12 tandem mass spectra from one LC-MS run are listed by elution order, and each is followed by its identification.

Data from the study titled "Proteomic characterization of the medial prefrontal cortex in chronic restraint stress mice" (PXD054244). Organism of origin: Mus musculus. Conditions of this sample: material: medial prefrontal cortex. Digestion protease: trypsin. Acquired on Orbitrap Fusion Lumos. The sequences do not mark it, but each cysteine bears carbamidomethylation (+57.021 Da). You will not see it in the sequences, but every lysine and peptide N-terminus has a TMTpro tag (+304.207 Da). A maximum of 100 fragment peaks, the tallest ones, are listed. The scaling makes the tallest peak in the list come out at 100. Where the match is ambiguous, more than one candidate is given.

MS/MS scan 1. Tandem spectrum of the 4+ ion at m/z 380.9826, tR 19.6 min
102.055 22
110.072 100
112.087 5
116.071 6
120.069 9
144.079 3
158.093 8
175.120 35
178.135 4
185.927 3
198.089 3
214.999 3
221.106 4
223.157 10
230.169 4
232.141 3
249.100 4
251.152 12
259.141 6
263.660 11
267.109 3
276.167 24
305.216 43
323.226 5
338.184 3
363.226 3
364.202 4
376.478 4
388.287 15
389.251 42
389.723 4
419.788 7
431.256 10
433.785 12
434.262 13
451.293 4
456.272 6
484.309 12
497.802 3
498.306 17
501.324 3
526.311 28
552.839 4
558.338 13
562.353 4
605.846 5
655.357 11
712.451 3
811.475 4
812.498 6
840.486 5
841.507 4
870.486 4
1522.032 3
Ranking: {"EKEHLTR": "high, 99%"}
Peak labels:
| m/z | ion |
|---|---|
| 110.072 | immonium H |
| 305.216 | intact tag |
| 389.251 | y(3) |
| 175.120 | y(1) |
| 526.311 | y(4) |
| 276.167 | y(2) |
| 102.055 | immonium E |
| 498.306 | b(3)²⁺ |
| 434.262 | b(1) |
| 433.785 | b(2)²⁺ |
| 251.152 | HL internal |
| 655.357 | y(5) |
| 263.660 | y(4)²⁺ |
| 223.157 | HL-CO internal |
| 158.093 | y(1)-NH3 |
| 259.141 | y(2)-NH3 |
| 812.498 | KEHL internal |
| 112.087 | immonium R-NH3 |
| 376.478 | precursor-H2O⁴⁺ |
| 249.100 | EH-H2O internal |
| 562.353 | KE internal |
| 363.226 | y(6)³⁺ |
| 267.109 | EH internal |

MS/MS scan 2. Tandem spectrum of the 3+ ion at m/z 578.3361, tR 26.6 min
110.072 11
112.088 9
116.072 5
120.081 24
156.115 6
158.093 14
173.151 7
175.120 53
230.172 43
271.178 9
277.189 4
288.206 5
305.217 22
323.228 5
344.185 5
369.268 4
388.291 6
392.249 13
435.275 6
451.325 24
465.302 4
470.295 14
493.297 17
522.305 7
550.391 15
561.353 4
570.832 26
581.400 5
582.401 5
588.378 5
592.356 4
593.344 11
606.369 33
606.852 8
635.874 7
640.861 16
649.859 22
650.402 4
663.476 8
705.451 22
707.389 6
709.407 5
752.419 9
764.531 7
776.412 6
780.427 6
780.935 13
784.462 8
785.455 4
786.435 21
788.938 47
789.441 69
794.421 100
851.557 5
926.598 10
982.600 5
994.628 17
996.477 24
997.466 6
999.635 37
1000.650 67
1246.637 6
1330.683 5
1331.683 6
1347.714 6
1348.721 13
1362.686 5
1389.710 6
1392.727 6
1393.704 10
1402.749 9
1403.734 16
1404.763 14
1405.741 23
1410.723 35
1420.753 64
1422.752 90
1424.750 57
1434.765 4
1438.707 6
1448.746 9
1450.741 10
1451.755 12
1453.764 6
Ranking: {"KSDSNASFLR": "high, 99%"}
Peak labels:
| m/z | ion |
|---|---|
| 794.421 | y(7) |
| 175.120 | y(1) |
| 570.832 | b(5)²⁺ |
| 996.477 | y(9) |
| 120.081 | immonium F |
| 305.217 | intact tag |
| 649.859 | b(7)²⁺ |
| 640.861 | b(7)-H2O²⁺ |
| 158.093 | y(1)-NH3 |
| 470.295 | b(3)²⁺ |
| 593.344 | y(5) |
| 271.178 | y(2)-NH3 |
| 112.088 | immonium R-NH3 |
| 522.305 | y(4) |
| 776.412 | y(7)-H2O |
| 707.389 | y(6) |
| 435.275 | y(3) |
| 288.206 | y(2) |
| 369.268 | b(1)²⁺ |

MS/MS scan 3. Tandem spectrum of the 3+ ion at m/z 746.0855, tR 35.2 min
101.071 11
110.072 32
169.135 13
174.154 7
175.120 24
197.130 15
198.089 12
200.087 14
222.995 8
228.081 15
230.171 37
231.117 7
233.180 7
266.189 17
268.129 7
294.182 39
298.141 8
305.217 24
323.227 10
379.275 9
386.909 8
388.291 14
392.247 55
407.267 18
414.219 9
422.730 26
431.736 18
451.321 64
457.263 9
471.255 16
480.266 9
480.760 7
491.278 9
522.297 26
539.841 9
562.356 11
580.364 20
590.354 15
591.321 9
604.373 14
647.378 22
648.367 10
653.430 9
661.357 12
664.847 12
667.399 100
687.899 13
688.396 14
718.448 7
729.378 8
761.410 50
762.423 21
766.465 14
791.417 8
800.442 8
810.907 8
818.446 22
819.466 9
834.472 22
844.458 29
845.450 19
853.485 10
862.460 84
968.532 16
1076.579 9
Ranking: {"SPTGNTPPVIDSVSEK": "high, 99%"}
Peak labels:
| m/z | ion |
|---|---|
| 667.399 | y(3) |
| 862.460 | b(6) |
| 451.321 | y(1) |
| 392.247 | b(1) |
| 761.410 | b(5) |
| 294.182 | PPV internal |
| 844.458 | b(6)-H2O |
| 522.297 | PPVID internal |
| 305.217 | intact tag |
| 834.472 | a(6) |
| 647.378 | b(4) |
| 580.364 | y(2) |
| 407.267 | PPVI internal |
| 968.532 | y(6) |
| 197.130 | PV internal |
| 590.354 | b(3) |
| 766.465 | y(4) |
| 688.396 | y(10)²⁺+i |
| 687.899 | y(10)²⁺ |
| 169.135 | PV-CO internal |
| 562.356 | a(3) |
| 853.485 | y(5) |

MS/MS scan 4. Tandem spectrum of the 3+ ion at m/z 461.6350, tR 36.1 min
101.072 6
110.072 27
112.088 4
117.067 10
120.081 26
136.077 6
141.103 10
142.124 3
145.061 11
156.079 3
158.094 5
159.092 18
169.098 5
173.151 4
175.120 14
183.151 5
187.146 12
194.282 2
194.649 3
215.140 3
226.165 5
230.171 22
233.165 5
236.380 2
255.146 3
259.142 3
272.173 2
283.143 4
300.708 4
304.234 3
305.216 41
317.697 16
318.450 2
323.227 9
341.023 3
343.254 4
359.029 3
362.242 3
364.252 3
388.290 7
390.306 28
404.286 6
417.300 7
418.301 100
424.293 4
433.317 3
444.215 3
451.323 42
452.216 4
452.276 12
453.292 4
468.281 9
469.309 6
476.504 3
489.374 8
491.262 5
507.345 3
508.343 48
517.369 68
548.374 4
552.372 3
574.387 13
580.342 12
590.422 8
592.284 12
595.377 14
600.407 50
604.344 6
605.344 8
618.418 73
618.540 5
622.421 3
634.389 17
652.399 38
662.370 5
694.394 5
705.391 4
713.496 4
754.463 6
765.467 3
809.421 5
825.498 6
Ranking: {"LVTIGSGK": "high, 99%"}
Peak labels:
| m/z | ion |
|---|---|
| 418.301 | b(1) |
| 618.418 | b(3) |
| 517.369 | b(2) |
| 600.407 | b(3)-H2O |
| 508.343 | y(2) |
| 451.323 | y(1) |
| 305.216 | intact tag |
| 652.399 | y(4) |
| 390.306 | a(1) |
| 634.389 | y(4)-H2O |
| 317.697 | y(4)-H2O²⁺ |
| 595.377 | y(3) |
| 187.146 | TI-CO internal |
| 145.061 | GS internal |
| 117.067 | GS-CO internal |
| 590.422 | a(3) |
| 489.374 | a(2) |
| 226.165 | y(1)²⁺ |
| 713.496 | b(4)-H2O |
| 215.140 | TI internal |

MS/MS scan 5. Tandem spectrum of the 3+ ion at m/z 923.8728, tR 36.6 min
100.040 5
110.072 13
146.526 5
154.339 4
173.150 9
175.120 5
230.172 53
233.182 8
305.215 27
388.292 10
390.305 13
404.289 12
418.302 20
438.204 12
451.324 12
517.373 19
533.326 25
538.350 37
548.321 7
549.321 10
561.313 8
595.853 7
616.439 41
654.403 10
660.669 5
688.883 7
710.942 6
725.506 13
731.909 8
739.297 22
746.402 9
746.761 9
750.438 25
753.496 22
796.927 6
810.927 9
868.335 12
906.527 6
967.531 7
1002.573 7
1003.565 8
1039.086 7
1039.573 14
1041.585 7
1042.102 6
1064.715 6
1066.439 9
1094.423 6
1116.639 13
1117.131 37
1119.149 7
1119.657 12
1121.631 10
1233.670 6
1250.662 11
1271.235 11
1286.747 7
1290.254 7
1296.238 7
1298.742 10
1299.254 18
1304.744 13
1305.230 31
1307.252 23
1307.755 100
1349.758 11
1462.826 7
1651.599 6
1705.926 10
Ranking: {"IDKVNEIVETNRPDSK": "high, 99%"}
Peak labels:
| m/z | ion |
|---|---|
| 538.350 | y(2) |
| 305.215 | intact tag |
| 533.326 | b(2) |
| 750.438 | y(4) |
| 418.302 | b(1) |
| 390.305 | a(1) |
| 1116.639 | b(14)²⁺ |
| 1119.657 | y(14)²⁺+i |
| 451.324 | y(1) |
| 1250.662 | y(8) |
| 1349.758 | y(9) |
| 654.403 | b(6)²⁺ |
| 1705.926 | y(12) |
| 1121.631 | y(7) |
| 731.909 | y(10)²⁺ |
| 1003.565 | y(6)-NH3 |
| 561.313 | y(7)²⁺ |
| 1462.826 | y(10) |
| 1119.149 | y(14)²⁺ |
| 1002.573 | y(6)-H2O |
| 1233.670 | y(8)-NH3 |
| 906.527 | y(5) |
| 710.942 | b(7)²⁺ |
| 1064.715 | b(4) |

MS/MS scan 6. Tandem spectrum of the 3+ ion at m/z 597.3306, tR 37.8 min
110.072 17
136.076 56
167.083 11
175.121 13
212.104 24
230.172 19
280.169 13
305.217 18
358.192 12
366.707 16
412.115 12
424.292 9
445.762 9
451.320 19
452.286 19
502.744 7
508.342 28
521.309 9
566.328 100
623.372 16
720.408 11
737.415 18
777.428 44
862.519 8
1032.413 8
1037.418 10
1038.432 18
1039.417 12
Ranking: {"FNPNLYNDGK": "high, 99%"}
Peak labels:
| m/z | ion |
|---|---|
| 566.328 | b(2) |
| 136.076 | immonium Y |
| 777.428 | b(4) |
| 508.342 | y(2) |
| 212.104 | NP internal |
| 451.320 | y(1) |
| 452.286 | b(1) |
| 737.415 | y(4) |
| 305.217 | intact tag |
| 623.372 | y(3) |
| 424.292 | a(1) |

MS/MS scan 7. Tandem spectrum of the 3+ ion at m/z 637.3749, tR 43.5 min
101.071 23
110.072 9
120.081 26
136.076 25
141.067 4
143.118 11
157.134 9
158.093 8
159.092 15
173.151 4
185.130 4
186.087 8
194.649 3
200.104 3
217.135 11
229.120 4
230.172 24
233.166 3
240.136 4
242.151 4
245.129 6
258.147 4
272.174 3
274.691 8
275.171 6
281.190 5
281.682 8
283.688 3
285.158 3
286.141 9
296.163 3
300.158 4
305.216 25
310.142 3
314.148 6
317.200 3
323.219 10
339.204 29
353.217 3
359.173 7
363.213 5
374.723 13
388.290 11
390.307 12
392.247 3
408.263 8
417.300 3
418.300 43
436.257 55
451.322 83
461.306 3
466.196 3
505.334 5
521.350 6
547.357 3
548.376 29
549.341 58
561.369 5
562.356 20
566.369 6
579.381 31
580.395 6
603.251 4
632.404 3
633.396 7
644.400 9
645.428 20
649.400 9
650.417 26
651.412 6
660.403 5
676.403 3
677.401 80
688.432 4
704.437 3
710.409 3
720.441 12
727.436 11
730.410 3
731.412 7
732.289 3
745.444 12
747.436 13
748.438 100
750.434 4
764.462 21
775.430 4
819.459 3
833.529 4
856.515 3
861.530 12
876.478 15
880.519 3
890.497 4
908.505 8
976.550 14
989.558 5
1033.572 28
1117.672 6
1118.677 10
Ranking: {"MIQAIDGINAQK": "high, 99%"}
Peak labels:
| m/z | ion |
|---|---|
| 748.438 | b(4) |
| 451.322 | y(1) |
| 677.401 | b(3) |
| 549.341 | b(2) |
| 436.257 | b(1) |
| 579.381 | y(2) |
| 1033.572 | b(7) |
| 650.417 | y(3) |
| 305.216 | intact tag |
| 101.071 | immonium Q |
| 764.462 | y(4) |
| 562.356 | y(2)-NH3 |
| 976.550 | b(6) |
| 747.436 | y(4)-NH3 |
| 861.530 | b(5) |
| 720.441 | a(4) |
| 286.141 | IDG internal |
| 649.400 | a(3) |
| 157.134 | AI-CO internal |
| 158.093 | NA-CO internal |
| 186.087 | NA internal |
| 281.682 | y(2)-NH3²⁺ |
| 408.263 | a(1) |
| 633.396 | y(3)-NH3 |
| 731.412 | b(4)-NH3 |
| 521.350 | a(2) |
| 314.148 | NAQ internal |
| 561.369 | y(2)-H2O |
| 300.158 | AID internal |
| 833.529 | a(5) |
| 242.151 | IQ internal |
| 229.120 | ID internal |
| 185.130 | AI internal |
| 285.158 | GIN internal |
| 200.104 | QA internal |
| 317.200 | y(3)-NH3²⁺ |
| 632.404 | y(3)-H2O |
Looks chimeric with: IPETYPFNPPK, 3+, precursor 637.70. Ions: y(2) 548.376, b(3) 644.400, y(3) 645.428, b(4) 745.444, b(5) 908.505

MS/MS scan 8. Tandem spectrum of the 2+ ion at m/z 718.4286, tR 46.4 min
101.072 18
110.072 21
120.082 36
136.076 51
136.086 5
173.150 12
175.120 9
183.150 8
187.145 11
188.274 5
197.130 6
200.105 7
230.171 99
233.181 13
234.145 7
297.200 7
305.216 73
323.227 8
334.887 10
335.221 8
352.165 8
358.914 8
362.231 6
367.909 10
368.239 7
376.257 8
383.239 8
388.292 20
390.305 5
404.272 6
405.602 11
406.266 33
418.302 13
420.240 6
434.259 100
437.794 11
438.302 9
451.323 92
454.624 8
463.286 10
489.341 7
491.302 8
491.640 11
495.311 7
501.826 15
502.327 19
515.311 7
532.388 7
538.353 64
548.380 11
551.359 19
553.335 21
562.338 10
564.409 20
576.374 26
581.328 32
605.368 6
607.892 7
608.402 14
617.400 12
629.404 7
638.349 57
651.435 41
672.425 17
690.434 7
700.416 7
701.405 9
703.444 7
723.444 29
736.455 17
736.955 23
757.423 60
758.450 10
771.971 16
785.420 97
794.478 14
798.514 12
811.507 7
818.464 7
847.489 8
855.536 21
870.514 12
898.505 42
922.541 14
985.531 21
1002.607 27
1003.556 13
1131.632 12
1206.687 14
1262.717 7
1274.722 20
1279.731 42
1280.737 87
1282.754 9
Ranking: {"EFGFLSK": "high, 99%"}
Peak labels:
| m/z | ion |
|---|---|
| 434.259 | b(1) |
| 785.420 | b(4) |
| 451.323 | y(1) |
| 305.216 | intact tag |
| 538.353 | y(2) |
| 757.423 | a(4) |
| 638.349 | b(3) |
| 898.505 | b(5) |
| 651.435 | y(3) |
| 120.082 | immonium F |
| 406.266 | a(1) |
| 581.328 | b(2) |
| 1002.607 | y(6) |
| 985.531 | b(6) |
| 553.335 | a(2) |
| 855.536 | y(5) |
| 870.514 | a(5) |
| 798.514 | y(4) |
| 352.165 | FGF internal |

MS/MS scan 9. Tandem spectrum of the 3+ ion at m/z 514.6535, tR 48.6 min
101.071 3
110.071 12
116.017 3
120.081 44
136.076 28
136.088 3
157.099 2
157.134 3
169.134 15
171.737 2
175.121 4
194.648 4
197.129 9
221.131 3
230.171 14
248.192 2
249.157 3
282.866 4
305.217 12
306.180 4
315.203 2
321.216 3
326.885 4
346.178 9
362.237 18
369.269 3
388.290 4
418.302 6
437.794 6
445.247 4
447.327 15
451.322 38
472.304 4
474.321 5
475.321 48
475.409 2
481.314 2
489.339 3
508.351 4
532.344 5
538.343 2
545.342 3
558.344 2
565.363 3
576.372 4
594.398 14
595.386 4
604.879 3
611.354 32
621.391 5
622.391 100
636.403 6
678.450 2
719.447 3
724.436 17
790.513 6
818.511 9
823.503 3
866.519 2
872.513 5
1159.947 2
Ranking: {"GIFPVLCK": "high, 99%"}
Peak labels:
| m/z | ion |
|---|---|
| 622.391 | b(3) |
| 475.321 | b(2) |
| 120.081 | immonium F |
| 451.322 | y(1) |
| 611.354 | y(2) |
| 362.237 | b(1) |
| 724.436 | y(3) |
| 169.134 | PV-CO internal |
| 447.327 | a(2) |
| 594.398 | a(3) |
| 305.217 | intact tag |
| 197.129 | PV internal |
| 818.511 | b(5) |
| 790.513 | a(5) |
| 306.180 | y(2)²⁺ |
| 719.447 | b(4) |
| 823.503 | y(4) |

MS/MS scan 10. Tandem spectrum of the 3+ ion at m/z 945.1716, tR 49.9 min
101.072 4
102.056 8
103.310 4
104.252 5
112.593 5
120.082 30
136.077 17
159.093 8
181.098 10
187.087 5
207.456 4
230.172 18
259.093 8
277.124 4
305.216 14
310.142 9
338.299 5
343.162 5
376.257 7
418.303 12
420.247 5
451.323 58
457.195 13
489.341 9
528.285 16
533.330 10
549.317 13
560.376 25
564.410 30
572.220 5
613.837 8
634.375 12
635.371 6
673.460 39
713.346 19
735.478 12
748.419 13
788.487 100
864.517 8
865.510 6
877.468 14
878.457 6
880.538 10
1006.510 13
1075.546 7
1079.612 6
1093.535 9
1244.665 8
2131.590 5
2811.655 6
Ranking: {"AIAIDPTEEYFVTGSAEGNIK": "fairly high, 90%"}
Peak labels:
| m/z | ion |
|---|---|
| 788.487 | b(5) |
| 451.323 | y(1) |
| 673.460 | b(4) |
| 564.410 | y(2) |
| 120.082 | immonium F |
| 560.376 | b(3) |
| 136.077 | immonium Y |
| 305.216 | intact tag |
| 457.195 | PTEE internal |
| 735.478 | y(4) |
| 489.341 | b(2) |
| 864.517 | y(5) |
| 1244.665 | b(9) |
| 102.056 | immonium E |
| 259.093 | EE internal |
| 376.257 | b(1) |
| 1079.612 | y(8) |

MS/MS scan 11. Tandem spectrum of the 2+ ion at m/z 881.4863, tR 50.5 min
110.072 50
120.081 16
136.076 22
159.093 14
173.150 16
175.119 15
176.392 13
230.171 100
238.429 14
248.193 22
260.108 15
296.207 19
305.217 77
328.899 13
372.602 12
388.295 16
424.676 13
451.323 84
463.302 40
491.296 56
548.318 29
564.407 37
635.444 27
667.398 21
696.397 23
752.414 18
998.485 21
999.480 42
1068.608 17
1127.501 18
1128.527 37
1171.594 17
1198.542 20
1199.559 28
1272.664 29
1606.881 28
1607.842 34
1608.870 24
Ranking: {"WGFGMDEALK": "high, 99%"}
Peak labels:
| m/z | ion |
|---|---|
| 451.323 | y(1) |
| 305.217 | intact tag |
| 491.296 | b(1) |
| 463.302 | a(1) |
| 564.407 | y(2) |
| 548.318 | b(2) |
| 635.444 | y(3) |
| 667.398 | a(3) |
| 998.485 | b(6) |
| 752.414 | b(4) |
| 120.081 | immonium F |
| 159.093 | immonium W |

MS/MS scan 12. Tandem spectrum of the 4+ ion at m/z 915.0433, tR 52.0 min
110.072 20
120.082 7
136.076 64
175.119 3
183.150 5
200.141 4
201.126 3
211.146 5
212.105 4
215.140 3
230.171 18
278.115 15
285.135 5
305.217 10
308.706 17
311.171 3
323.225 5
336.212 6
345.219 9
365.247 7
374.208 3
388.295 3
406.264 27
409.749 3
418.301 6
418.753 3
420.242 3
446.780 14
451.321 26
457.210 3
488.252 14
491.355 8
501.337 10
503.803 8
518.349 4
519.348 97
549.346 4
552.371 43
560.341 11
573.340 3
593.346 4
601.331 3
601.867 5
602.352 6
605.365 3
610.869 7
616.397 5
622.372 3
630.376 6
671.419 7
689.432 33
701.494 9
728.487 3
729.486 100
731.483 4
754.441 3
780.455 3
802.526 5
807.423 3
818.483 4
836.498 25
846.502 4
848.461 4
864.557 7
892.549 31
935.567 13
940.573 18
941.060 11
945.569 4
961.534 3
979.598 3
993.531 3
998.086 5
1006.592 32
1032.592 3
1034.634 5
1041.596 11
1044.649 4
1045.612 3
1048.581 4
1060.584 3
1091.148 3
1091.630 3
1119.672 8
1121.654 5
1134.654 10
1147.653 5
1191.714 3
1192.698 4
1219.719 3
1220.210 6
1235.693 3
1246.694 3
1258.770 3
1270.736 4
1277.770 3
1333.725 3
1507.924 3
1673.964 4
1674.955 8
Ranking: {"TIPLYNLTGLSVSNGKDQLVVFHTK": "high, 99%"}
Peak labels:
| m/z | ion |
|---|---|
| 729.486 | b(4) |
| 519.348 | b(2) |
| 136.076 | immonium Y |
| 552.371 | y(2) |
| 689.432 | y(3) |
| 1006.592 | b(6) |
| 892.549 | b(5) |
| 406.264 | b(1) |
| 451.321 | y(1) |
| 836.498 | y(4) |
| 110.072 | immonium H |
| 940.573 | y(11)²⁺ |
| 278.115 | YN internal |
| 488.252 | PLYN internal |
| 935.567 | y(5) |
| 501.337 | b(2)-H2O |
| 305.217 | intact tag |
| 701.494 | a(4) |
| 345.219 | y(3)²⁺ |
| 1119.672 | b(7) |
| 491.355 | a(2) |
| 864.557 | a(5) |
| 120.082 | immonium F |
| 671.419 | y(3)-H2O |
| 336.212 | y(3)-H2O²⁺ |
| 183.150 | IP-CO internal |
| 616.397 | b(3) |
| 211.146 | IP internal |
| 285.135 | FH internal |
| 1034.634 | y(6) |
| 818.483 | y(4)-H2O |
| 409.749 | y(4)-H2O²⁺ |
| 215.140 | LT internal |
| 1219.719 | precursor³⁺ |
| 201.126 | LS internal |
| 418.753 | y(4)²⁺ |
| 374.208 | PLY internal |
| 1032.592 | y(13)-NH3²⁺ |